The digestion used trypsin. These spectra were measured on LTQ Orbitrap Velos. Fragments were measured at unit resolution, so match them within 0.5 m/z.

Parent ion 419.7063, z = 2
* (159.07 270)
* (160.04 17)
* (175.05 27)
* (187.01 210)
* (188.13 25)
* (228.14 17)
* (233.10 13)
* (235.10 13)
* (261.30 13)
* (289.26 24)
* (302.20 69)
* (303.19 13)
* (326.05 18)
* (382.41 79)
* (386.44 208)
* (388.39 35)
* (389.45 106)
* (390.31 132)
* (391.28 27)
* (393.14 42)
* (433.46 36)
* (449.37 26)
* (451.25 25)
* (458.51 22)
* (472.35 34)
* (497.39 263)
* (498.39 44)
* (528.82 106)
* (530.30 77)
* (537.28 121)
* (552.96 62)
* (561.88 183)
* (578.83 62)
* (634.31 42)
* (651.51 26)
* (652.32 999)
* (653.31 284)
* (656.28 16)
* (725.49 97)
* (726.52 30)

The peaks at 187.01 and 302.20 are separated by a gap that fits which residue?
The gap is 115.19, which matches aspartate (D), residue mass 115.03.

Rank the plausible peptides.
- SVDFTNR | high, 99%

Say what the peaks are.
652.32 (y_5) | 653.31 (y_5 isotope) | 159.07 (a_2) | 187.01 (b_2) | 390.31 (y_3) | 537.28 (y_4) | 302.20 (b_3) | 634.31 (y_5-H2O) | 391.28 (y_3 isotope) | 175.05 (y_1) | 289.26 (y_2)

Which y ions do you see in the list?
y1, y2, y3, y4 and y5.

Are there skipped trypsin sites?
There are none.

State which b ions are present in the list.
b2 and b3.